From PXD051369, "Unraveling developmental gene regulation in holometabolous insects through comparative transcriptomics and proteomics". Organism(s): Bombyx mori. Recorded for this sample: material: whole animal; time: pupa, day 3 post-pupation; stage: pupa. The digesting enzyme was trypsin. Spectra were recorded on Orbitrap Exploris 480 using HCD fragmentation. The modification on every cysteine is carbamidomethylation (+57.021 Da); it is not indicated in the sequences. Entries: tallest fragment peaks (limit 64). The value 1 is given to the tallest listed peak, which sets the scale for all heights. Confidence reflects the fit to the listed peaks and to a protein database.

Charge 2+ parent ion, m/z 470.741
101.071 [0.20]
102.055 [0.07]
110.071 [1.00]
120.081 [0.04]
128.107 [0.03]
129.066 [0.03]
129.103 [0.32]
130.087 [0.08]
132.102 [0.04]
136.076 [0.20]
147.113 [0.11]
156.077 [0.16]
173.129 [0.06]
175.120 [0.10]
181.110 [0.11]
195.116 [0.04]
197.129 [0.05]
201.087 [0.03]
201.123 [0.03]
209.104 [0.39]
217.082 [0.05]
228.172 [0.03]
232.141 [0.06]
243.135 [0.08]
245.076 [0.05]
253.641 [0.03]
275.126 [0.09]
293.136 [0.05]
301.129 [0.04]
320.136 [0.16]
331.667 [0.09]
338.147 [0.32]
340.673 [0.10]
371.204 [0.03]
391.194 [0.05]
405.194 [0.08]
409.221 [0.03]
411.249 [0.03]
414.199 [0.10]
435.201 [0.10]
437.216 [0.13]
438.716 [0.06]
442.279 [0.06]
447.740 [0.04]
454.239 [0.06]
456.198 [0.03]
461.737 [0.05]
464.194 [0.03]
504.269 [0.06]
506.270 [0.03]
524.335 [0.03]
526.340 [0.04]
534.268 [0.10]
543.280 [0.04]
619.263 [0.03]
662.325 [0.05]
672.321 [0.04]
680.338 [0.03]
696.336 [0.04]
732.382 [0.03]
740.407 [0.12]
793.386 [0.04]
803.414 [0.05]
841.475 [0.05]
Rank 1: HAEVKDEI
Chance of being right: 65%
Close rivals: HAEVKEDI, 10%
Annotation for the leading candidate: 102.055 -> imm. E, 110.071 -> imm. H, 132.102 -> y1+, 181.110 -> a2+, 201.087 -> int(AE), 209.104 -> b2+, 217.082 -> int(DE-CO), 228.172 -> int(VK), 243.135 -> y2-H2O+, 245.076 -> int(DE), 320.136 -> b3-H2O+, 331.667 -> b6-H2O++, 338.147 -> b3+, 340.673 -> b6++, 405.194 -> b7++, 409.221 -> a4+, 437.216 -> b4+, 461.737 -> parent-H2O++, 504.269 -> y4+, 662.325 -> b6-H2O+, 680.338 -> b6+, 732.382 -> y6+, 803.414 -> y7+